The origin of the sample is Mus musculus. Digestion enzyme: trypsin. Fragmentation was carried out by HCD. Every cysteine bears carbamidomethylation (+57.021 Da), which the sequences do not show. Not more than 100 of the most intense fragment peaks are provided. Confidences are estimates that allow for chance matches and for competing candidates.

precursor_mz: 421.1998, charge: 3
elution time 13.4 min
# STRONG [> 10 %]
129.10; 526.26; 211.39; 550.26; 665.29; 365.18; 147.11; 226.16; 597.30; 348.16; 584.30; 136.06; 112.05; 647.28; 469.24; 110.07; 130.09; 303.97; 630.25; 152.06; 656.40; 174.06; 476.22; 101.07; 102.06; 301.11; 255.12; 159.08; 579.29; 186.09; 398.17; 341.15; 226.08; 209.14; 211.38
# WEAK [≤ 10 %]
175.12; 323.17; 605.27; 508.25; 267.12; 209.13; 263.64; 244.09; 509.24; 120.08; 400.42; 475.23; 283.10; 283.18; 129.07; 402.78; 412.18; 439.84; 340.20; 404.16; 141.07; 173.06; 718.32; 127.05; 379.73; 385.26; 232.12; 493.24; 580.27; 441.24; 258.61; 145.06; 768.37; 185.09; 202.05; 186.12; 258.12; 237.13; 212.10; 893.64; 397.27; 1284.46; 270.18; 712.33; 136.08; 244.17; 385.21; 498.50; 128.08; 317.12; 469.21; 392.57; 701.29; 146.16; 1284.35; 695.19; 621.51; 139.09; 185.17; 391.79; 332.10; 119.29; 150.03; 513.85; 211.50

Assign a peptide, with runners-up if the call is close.
KPNEGADGQW[+31.9898]K
Confidence: probable, 90%

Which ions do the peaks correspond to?
mz,ion
147.11,y1
365.18,y2
493.24,y3
550.26,y4
665.29,y5
226.16,b2
340.20,b3
469.24,b4
526.26,b5
263.64,b5(2+)
597.30,b6
712.33,b7
129.10,y1-H2O
130.09,y1-NH3
348.16,y2-NH3
475.23,y3-H2O
476.22,y3-NH3
267.12,y4-NH3(2+)
647.28,y5-H2O
718.32,y6-H2O
209.13,b2-NH3
323.17,b3-NH3
508.25,b5-H2O
509.24,b5-NH3
255.12,b5-NH3(2+)
579.29,b6-H2O
580.27,b6-NH3
441.24,a4
129.07,int. GA
145.06,int. DG-CO
173.06,int. DG
186.09,int. GQ
212.10,int. PN
226.08,int. NE-H2O
244.09,int. NE
283.10,int. NEG-H2O
301.11,int. NEG
341.15,int. PNE
398.17,int. PNEG
404.16,int. GQW[+31.9898]
469.21,int. PNEGA
101.07,imm(Q)
102.06,imm(E)

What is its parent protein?
SERPINE1 mRNA-binding protein 1 (Serbp1, Q9CY58), residues 309 to 319.

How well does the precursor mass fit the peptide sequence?
Calc. m/z 421.1984, error +3.2 ppm.